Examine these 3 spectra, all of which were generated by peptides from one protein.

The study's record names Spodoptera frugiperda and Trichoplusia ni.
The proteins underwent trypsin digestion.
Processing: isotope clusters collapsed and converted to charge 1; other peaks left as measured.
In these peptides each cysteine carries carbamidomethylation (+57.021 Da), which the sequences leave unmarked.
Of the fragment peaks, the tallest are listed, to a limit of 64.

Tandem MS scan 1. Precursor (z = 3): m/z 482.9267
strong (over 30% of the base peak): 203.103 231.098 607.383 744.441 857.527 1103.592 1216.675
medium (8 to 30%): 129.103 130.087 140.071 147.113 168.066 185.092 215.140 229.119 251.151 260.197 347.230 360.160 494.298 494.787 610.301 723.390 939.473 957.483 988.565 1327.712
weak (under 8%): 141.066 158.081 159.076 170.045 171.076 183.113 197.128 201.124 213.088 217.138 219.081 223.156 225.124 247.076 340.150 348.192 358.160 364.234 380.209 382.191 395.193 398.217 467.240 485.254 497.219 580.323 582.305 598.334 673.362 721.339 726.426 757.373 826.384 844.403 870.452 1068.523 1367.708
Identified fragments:
129.103,y1-H2O
130.087,y1-NH3
147.113,y1
183.113,int SL-H2O
201.124,int SL
203.103,a2
213.088,b2-H2O
219.081,int DM-CO
223.156,int IH-CO
229.119,int LD
231.098,b2
247.076,int DM
251.151,int IH
260.197,y2
340.150,int ELD-H2O
347.230,y3
348.192,int LFS
358.160,int ELD
360.160,int LDM
364.234,int IHL
382.191,int MIH
398.217,int HLF
485.254,int HLFS
494.298,y4
494.787,y8++
497.219,int DMIH
607.383,y5
673.362,y11++
726.426,y6-H2O
744.441,y6
857.527,y7
988.565,y8
1103.592,y9
1216.675,y10
1327.712,y11-H2O
Assignment: TELDMIHLFSLK
Estimated probability: 99%

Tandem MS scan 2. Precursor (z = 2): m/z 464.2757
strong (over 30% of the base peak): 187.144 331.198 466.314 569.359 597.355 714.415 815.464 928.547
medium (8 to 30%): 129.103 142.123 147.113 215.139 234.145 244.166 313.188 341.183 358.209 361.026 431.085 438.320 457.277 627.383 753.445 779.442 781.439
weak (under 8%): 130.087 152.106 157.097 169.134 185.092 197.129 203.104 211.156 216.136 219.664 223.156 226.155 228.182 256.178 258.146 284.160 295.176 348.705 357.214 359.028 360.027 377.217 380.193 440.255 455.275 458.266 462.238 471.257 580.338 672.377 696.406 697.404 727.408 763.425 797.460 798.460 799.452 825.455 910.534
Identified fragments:
129.103,y1-H2O
130.087,y1-NH3
147.113,y1
216.136,y2-H2O
228.182,a2
234.145,y2
256.178,b2
313.188,y3-H2O
331.198,y3
377.217,y7-H2O++
438.320,a4
455.275,precursor-H2O++
462.238,y4
466.314,b4
569.359,a5
597.355,b5
672.377,y6
753.445,a7
763.425,b7-H2O
781.439,b7
Assignment: RVPIMPSK
Estimated probability: 95%

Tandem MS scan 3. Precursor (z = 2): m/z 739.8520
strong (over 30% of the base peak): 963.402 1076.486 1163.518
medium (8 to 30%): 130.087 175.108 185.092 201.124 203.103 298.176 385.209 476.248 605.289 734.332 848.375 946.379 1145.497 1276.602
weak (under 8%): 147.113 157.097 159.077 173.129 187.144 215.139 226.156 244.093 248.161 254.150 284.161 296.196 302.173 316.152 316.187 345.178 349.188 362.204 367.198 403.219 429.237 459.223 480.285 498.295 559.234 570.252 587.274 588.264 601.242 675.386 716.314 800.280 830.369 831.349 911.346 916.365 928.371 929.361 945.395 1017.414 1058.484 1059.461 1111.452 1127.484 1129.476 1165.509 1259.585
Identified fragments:
130.087,y1-NH3
147.113,y1
173.129,int IS-CO
175.108,a2
185.092,b2-H2O
187.144,int TI-CO
201.124,int IS
203.103,b2
215.139,int TI
244.093,int NE
248.161,y2
284.161,int TIS-H2O
298.176,b3-H2O
302.173,int TIS
316.152,int SLD
316.187,b3
345.178,y3-NH3
362.204,y3
385.209,b4-H2O
403.219,b4
429.237,int ISLD
459.223,y4-NH3
476.248,y4
498.295,b5-H2O
587.274,y5-H2O
588.264,y5-NH3
605.289,y5
734.332,y6
830.369,y7-H2O
831.349,y7-NH3
848.375,y7
945.395,y8-H2O
946.379,y8-NH3
963.402,y8
1058.484,y9-H2O
1059.461,y9-NH3
1076.486,y9
1163.518,y10
1259.585,y11-NH3
1276.602,y11
Assignment: TTISLDNEENNTK
Estimated probability: 99%

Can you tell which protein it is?
Mitochondrial import receptor subunit TOM70 (LOC113497203, A0A7E5VVS0, Trichoplusia ni).

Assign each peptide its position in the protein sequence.
TTISLDNEENNTK (48-60), RVPIMPSK (202-209), TELDMIHLFSLK (516-527).

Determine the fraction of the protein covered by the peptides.
The peptides include 33 of the 547 residues of the protein (6%).